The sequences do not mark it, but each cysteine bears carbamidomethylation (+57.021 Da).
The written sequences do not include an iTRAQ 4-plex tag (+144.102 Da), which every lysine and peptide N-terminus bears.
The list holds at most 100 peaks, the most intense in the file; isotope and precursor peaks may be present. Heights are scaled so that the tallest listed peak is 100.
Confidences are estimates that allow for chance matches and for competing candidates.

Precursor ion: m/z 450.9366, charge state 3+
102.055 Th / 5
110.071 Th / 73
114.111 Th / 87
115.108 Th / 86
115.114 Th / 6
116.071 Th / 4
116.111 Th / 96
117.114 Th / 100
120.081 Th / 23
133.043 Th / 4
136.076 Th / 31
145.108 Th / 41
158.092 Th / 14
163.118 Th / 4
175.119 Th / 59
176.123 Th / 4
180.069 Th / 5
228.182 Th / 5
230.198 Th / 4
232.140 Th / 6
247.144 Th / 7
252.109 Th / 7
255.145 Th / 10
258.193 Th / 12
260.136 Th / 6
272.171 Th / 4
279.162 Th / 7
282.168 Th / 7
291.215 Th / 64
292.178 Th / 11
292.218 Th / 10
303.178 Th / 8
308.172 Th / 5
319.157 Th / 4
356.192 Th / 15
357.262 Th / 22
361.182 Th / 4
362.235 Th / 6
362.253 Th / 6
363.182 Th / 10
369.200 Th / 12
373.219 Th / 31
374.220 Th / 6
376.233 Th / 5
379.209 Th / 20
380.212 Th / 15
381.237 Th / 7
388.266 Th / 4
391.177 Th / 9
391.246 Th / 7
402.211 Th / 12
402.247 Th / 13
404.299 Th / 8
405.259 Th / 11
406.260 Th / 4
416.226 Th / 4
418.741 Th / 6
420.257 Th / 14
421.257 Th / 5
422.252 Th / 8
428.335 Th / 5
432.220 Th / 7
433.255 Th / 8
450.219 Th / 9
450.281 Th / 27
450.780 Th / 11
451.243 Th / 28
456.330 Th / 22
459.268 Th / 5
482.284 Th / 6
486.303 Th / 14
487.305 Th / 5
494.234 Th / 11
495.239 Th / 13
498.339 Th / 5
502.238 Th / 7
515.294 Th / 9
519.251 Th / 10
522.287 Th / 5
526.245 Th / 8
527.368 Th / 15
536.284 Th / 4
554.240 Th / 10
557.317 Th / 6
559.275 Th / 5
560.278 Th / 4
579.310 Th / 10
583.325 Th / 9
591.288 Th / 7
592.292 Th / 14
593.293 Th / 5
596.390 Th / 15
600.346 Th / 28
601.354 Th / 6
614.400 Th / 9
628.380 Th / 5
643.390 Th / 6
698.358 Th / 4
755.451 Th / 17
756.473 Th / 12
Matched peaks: 175.12 = y1 +R; 373.22 = y3 +PT; 486.30 = y4 +I; 600.35 = y5 +N; 258.19 = b1 +I; 357.26 = b2 +V; 456.33 = b3 +V; 527.37 = b4 +A; 614.40 = b5 +S; 376.23 = b6++ +H; 433.26 = b7++ +N; 158.09 = y1-NH3; 356.19 = y3-NH3; 583.33 = y5-NH3; 596.39 = b5-H2O; 230.20 = a1; 428.34 = a3; 110.07 = immonium H; 145.11 = tag ion; 114.11 = tag reporter; 115.11 = tag reporter; 115.11 = tag reporter; 116.11 = tag reporter; 117.11 = tag reporter; 176.12 = y1 isotope; 374.22 = y3 isotope; 487.31 = y4 isotope; 601.35 = y5 isotope
ID: IVVASHNIPTR
Posterior probability: 0.99
Molecular formula: C57[13C]3H103N18[15N]O16
Theoretical neutral mass: 1349.7901 Da
Precursor error: -1.6 ppm
Matched intensity: 54%
Bond coverage: 9 of 10
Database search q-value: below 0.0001
Protein: Testis-expressed protein 47 (Tex47, Q9D5W8)
Residues: 131-141

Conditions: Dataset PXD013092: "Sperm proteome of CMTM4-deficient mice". The specimen is from Mus musculus. Conditions of this sample: material: sperm; itraq mix: Cmtm4 knockout and wild type. Protease for the digest: trypsin. Recorded on Q Exactive.